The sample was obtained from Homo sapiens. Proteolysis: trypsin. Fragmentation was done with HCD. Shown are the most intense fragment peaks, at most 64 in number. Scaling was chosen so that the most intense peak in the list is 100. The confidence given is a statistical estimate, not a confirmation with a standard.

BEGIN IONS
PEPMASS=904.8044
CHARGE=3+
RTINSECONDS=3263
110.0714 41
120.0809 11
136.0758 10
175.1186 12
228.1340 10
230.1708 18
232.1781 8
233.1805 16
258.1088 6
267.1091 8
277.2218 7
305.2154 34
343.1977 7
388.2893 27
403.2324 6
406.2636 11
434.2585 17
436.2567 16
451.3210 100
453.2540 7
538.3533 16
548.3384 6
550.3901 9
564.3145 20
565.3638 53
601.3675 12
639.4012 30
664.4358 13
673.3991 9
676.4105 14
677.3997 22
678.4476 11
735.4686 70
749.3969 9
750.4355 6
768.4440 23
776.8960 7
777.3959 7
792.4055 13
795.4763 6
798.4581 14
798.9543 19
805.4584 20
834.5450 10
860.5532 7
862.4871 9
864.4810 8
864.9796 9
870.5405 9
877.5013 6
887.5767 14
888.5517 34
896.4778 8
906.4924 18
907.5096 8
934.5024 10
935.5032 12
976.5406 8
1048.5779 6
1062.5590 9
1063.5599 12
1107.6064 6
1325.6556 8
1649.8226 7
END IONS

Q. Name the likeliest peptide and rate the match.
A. [TMTpro]-MQLQEQFDNLNAAHETSK[TMTpro]
Estimated probability: 99%

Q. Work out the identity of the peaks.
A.
immonium H	110.07
immonium F	120.08
tag ion	305.22
b_1	436.26
y_1	451.32
y_5^2	453.25
y_2	538.35
b_2	564.31
y_3	639.40
b_3	677.40
y_4-H2O	750.44
y_4	768.44
b_4	805.46
b_5	934.50
y_6	976.54
b_6	1062.56
b_6+i	1063.56

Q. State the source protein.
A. Microtubule-associated tumor suppressor 1 (MTUS1, Q9ULD2), residues 1031 to 1048.

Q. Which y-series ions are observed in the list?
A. y1, y2, y3, y4, y5 and y6.